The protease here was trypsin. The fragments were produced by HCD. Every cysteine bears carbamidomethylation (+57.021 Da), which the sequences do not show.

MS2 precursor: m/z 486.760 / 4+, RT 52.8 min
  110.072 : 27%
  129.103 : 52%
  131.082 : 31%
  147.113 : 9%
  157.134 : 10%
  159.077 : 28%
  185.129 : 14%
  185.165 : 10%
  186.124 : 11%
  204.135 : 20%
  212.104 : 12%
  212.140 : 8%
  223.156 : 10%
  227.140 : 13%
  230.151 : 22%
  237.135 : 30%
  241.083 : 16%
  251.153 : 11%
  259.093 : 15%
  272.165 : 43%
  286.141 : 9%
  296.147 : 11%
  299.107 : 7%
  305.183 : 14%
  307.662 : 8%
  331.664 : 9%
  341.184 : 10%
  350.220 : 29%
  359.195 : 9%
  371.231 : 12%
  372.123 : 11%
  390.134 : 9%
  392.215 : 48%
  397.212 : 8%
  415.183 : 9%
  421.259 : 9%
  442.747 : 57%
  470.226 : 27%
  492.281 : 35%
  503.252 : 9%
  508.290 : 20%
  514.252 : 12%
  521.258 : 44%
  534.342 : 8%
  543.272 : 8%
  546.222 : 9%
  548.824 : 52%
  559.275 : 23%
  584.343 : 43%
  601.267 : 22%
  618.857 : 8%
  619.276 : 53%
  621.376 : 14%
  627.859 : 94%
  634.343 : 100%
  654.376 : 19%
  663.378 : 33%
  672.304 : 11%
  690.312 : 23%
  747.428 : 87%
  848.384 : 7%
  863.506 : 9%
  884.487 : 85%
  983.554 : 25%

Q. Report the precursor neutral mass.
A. Take the m/z, subtract 1.00728, multiply what remains by 4, and you get 1943.011 Da.

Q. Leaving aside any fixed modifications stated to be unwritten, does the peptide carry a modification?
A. Yes. Present: deamidation on Q14.

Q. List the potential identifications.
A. TKEEMASALVHILQ(deam)STGK
Match confidence: secure

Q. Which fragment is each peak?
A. 110.072 is imm(H); 129.103 is y1-H2O+; 131.082 is int(AS-CO); 147.113 is y1+; 157.134 is int(AL-CO); 159.077 is int(AS); 185.129 is int(AL); 186.124 is y2-H2O+; 204.135 is y2+; 212.140 is b2-H2O+; 223.156 is int(HI-CO); 230.151 is b2+; 237.135 is int(VH); 241.083 is int(EE-H2O); 251.153 is int(HI); 259.093 is int(EE); 305.183 is y3+; 341.184 is b3-H2O+; 350.220 is int(LVH); 359.195 is b3+; 371.231 is int(SALV); 372.123 is int(EEM-H2O); 390.134 is int(EEM); 392.215 is y4+; 397.212 is y15++++; 421.259 is int(ALVH); 442.747 is y8++; 470.226 is b4-H2O+; 492.281 is y9++; 503.252 is y5-H2O+; 521.258 is y5+; 548.824 is y10++; 584.343 is y11++; 601.267 is b5-H2O+; 618.857 is y12-H2O++; 619.276 is b5+; 627.859 is y12++; 634.343 is y6+; 654.376 is y13-H2O++; 663.378 is y13++; 672.304 is b6-H2O+; 690.312 is b6+; 747.428 is y7+; 848.384 is b8+; 884.487 is y8+; 983.554 is y9+